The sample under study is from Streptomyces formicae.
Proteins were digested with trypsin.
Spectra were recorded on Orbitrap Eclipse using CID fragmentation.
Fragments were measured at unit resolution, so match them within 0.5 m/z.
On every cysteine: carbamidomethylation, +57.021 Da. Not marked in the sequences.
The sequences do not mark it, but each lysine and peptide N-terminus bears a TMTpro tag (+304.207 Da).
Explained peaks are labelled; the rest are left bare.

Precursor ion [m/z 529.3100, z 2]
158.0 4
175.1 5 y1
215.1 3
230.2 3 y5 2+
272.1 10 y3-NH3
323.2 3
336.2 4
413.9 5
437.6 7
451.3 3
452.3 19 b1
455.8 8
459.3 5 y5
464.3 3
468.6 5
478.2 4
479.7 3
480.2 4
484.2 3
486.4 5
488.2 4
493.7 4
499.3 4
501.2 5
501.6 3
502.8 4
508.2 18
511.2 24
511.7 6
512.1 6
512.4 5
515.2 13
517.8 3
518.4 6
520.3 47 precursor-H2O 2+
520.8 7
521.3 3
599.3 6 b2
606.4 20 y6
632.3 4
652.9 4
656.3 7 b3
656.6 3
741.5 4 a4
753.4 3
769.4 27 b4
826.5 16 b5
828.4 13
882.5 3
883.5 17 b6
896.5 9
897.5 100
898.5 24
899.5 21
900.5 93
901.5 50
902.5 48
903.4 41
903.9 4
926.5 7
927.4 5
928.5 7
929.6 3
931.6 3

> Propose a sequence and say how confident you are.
{"FFGLGGR": "very strong, 99%"}

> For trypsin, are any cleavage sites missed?
Missed sites: 0.

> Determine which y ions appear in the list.
y1, y5 and y6.

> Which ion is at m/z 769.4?
For m/z 769.4, the assignment is b4: the first 4 residues (FFGL), charge 1+.

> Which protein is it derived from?
Alpha-glucosidase (KY5_1123, A0A291Q332), residues 175 to 181.